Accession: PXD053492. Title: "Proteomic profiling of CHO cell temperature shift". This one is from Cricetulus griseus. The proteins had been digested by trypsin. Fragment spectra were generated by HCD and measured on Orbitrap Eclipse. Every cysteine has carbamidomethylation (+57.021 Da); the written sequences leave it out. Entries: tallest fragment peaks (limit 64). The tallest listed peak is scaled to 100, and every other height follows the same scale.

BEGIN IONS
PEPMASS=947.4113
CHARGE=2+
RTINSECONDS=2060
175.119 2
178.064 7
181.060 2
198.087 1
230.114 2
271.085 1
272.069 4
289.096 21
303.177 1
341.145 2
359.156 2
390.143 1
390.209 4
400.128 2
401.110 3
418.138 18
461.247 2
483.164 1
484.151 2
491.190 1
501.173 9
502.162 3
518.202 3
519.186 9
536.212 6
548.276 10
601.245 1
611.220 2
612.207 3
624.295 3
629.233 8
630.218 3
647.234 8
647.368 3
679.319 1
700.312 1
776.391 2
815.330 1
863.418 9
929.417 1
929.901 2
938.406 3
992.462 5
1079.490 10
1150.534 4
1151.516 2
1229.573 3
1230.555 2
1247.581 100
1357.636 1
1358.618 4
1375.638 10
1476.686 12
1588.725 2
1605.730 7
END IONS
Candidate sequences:
#1 CQETQPASESEVSASQR: secure, 99%
Precursor error: -4.7 ppm | Share of listed intensity explained: 86% | Backbone bonds with an ion: 14 of 16 | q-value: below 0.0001 | From protein: Protein SGT1 homolog (Sugt1, A0A8C2MWC2) | Protein positions: 122-138 | Protein's organism: Cricetulus griseus | Order not shown by the fragments: C1-Q2, E11-V12
Marked peaks:
| m/z | ion |
|---|---|
| 175.119 | y1+ |
| 230.114 | internal TQ |
| 271.085 | b2-H2O+ |
| 272.069 | b2-NH3+ |
| 289.096 | b2+ |
| 303.177 | y2+ |
| 341.145 | internal QET-H2O |
| 359.156 | internal QET |
| 390.143 | a3+ |
| 390.209 | y3+ |
| 400.128 | b3-H2O+ |
| 401.110 | b3-NH3+ |
| 418.138 | b3+ |
| 461.247 | y4+ |
| 491.190 | a4+ |
| 501.173 | b4-H2O+ |
| 502.162 | b4-NH3+ |
| 519.186 | b4+ |
| 548.276 | y5+ |
| 601.245 | internal PASESE |
| 624.295 | y12++ |
| 629.233 | b5-H2O+ |
| 630.218 | b5-NH3+ |
| 679.319 | y13-H2O++ |
| 776.391 | y7+ |
| 815.330 | b7+ |
| 863.418 | y8+ |
| 938.406 | prec-H2O++ |
| 992.462 | y9+ |
| 1079.490 | y10+ |
| 1150.534 | y11+ |
| 1229.573 | y12-H2O+ |
| 1230.555 | y12-NH3+ |
| 1247.581 | y12+ |
| 1357.636 | y13-H2O+ |
| 1358.618 | y13-NH3+ |
| 1375.638 | y13+ |
| 1476.686 | y14+ |
| 1605.730 | y15+ |